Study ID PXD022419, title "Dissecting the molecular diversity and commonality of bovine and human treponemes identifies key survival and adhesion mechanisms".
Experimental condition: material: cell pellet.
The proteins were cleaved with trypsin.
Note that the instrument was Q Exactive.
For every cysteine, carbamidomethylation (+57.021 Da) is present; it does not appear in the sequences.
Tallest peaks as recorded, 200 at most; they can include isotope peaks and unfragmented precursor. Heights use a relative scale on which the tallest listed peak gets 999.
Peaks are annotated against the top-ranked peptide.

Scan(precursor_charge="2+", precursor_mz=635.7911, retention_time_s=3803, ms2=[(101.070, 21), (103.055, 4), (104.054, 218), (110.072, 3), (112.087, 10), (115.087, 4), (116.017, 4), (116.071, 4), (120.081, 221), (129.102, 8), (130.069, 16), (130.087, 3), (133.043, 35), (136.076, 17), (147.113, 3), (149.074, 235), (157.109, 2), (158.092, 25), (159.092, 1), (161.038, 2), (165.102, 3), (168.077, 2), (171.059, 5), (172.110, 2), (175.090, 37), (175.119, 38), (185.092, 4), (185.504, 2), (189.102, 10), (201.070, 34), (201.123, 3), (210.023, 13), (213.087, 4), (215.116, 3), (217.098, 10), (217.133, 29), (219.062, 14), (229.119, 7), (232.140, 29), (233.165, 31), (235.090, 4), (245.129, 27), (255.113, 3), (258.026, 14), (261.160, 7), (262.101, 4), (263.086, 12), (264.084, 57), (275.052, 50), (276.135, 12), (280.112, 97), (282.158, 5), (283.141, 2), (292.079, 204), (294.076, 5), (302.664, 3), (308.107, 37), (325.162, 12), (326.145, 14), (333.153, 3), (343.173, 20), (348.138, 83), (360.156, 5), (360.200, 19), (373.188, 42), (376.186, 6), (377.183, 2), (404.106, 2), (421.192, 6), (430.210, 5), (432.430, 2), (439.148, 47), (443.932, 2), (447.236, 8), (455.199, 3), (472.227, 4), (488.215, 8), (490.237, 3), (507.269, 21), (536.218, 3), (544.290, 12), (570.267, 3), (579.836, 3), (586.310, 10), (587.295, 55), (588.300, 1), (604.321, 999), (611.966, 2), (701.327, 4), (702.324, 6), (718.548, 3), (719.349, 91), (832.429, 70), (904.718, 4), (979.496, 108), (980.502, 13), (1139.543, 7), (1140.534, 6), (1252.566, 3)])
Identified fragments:
101.07  immonium Q
104.05  immonium M
112.09  immonium R-NH3
120.08  immonium F
133.04  immonium C(cam)
157.11  y1-H2O
158.09  y1-NH3
175.12  y1
185.09  DP-CO internal
201.12  ID-CO internal
213.09  DP internal
215.12  y2-NH3
217.13  PF-CO internal
229.12  ID internal
232.14  y2
233.17  FI-CO internal
245.13  PF internal
261.16  FI internal
264.08  a2
276.14  FQ internal
280.11  CF-CO internal
292.08  b2
302.66  y5++
308.11  CF internal
343.17  y3-NH3
360.16  DPF internal
360.20  y3
373.19  PFQ internal
376.19  FID internal
421.19  CFI internal
430.21  PFQG internal
439.15  b3
488.22  DPFQ internal
490.24  y4-NH3
507.27  y4
536.22  CFID internal
570.27  y9++
587.30  y5-NH3
588.30  y5-NH3 13C
604.32  y5
702.32  y6-NH3
719.35  y6
832.43  y7
979.50  y8
980.50  y8 13C
Top hit: MCFIDPFQGR
Assignment confidence: 99%
Mods: only the fixed ones; Chemical formula: C56H83N15O15S2; Mass error: +3.3 ppm; Cleavages seen: 9 of 9; Neutral mass: 1269.568 Da